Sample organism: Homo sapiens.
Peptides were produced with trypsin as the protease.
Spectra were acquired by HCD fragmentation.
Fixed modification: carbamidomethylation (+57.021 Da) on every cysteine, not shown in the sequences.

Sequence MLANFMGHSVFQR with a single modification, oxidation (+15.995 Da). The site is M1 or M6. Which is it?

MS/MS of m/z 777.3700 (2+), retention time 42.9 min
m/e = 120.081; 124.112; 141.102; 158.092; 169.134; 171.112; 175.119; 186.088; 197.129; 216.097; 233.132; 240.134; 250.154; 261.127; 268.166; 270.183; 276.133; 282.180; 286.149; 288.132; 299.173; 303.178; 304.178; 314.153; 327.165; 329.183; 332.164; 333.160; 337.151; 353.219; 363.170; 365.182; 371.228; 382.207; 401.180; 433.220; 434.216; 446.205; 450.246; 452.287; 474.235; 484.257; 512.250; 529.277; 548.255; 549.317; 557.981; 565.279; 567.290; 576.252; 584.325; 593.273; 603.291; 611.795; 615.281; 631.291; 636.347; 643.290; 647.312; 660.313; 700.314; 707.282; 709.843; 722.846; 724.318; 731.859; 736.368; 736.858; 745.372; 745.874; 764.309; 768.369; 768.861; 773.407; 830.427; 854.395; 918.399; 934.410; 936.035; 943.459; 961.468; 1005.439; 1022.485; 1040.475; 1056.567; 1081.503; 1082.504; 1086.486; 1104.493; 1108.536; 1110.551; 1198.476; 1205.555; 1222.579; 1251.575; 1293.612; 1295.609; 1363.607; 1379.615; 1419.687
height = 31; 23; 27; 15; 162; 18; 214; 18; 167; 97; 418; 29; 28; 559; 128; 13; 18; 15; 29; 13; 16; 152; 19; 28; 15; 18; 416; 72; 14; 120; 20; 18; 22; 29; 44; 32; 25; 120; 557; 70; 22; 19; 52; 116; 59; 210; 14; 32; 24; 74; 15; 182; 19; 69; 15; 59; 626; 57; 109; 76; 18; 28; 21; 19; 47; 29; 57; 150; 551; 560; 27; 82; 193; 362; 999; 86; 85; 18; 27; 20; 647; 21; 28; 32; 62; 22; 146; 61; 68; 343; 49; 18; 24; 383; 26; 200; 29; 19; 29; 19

It is M1, and not M6, that fits b2 at 261.127, b3 at 332.164 and y8 at 961.468. The modification is on M1: M[Oxidation]LANFMGHSVFQR.

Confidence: 99%
Interpreted peaks:
m/z 175.119: y1
m/z 303.178: y2
m/z 450.246: y3
m/z 549.317: y4
m/z 636.347: y5
m/z 773.407: y6
m/z 830.427: y7
m/z 961.468: y8
m/z 1108.536: y9
m/z 1222.579: y10
m/z 611.795: y10²⁺
m/z 1293.612: y11
m/z 647.312: y11²⁺
m/z 261.127: b2
m/z 332.164: b3
m/z 446.205: b4
m/z 593.273: b5
m/z 724.318: b6
m/z 918.399: b8
m/z 1005.439: b9
m/z 1104.493: b10
m/z 1251.575: b11
m/z 1379.615: b12
m/z 158.092: y1-NH3
m/z 286.149: y2-NH3
m/z 433.220: y3-NH3
m/z 943.459: y8-H2O
m/z 1205.555: y10-NH3
m/z 197.129: b2-CH4SO
m/z 268.166: b3-CH4SO
m/z 314.153: b3-H2O
m/z 382.207: b4-CH4SO
m/z 529.277: b5-CH4SO
m/z 576.252: b5-NH3
m/z 707.282: b6-NH3
m/z 764.309: b7-NH3
m/z 854.395: b8-CH4SO
m/z 1086.486: b10-H2O
m/z 233.132: a2
m/z 565.279: a5
m/z 745.372: precursor-CH4SO²⁺
m/z 768.369: precursor-H2O²⁺
m/z 768.861: precursor-NH3²⁺
m/z 186.088: internal-AN
m/z 276.133: internal-FQ
m/z 299.173: internal-LAN
m/z 120.081: immonium F
m/z 745.874: precursor-CH4SO²⁺ iso1